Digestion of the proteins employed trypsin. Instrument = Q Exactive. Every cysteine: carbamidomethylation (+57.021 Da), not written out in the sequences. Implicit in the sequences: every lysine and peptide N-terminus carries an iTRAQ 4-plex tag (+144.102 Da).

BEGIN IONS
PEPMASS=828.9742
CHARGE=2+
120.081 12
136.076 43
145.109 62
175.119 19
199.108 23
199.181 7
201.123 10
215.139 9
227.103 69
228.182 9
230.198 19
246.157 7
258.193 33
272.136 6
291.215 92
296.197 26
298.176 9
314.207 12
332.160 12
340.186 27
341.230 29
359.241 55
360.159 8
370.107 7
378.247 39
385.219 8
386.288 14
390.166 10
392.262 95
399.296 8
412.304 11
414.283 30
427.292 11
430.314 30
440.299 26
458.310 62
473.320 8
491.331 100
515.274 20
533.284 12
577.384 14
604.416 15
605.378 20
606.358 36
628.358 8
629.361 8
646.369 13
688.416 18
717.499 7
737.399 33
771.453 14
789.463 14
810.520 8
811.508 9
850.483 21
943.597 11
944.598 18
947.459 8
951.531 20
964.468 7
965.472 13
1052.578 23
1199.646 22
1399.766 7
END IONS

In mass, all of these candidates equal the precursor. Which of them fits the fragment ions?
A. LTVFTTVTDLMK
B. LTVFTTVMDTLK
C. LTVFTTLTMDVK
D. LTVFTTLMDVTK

Answer D: LTVFTTLMDVTK.

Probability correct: 0.99
Annotated peaks:
| m/z | ion |
|---|---|
| 120.081 | imm F |
| 145.109 | tag ion |
| 201.123 | int. TV |
| 215.139 | int. TL |
| 230.198 | a1 |
| 258.193 | b1 |
| 291.215 | y1 |
| 341.230 | b2-H2O |
| 359.241 | b2 |
| 360.159 | int. LMD |
| 392.262 | y2 |
| 430.314 | a3 |
| 440.299 | b3-H2O |
| 458.310 | b3 |
| 473.320 | y3-H2O |
| 491.331 | y3 |
| 577.384 | a4 |
| 605.378 | b4 |
| 606.358 | y4 |
| 688.416 | b5-H2O |
| 737.399 | y5 |
| 789.463 | b6-H2O |
| 850.483 | y6 |
| 951.531 | y7 |
| 1052.578 | y8 |
| 1199.646 | y9 |
| 1399.766 | y11 |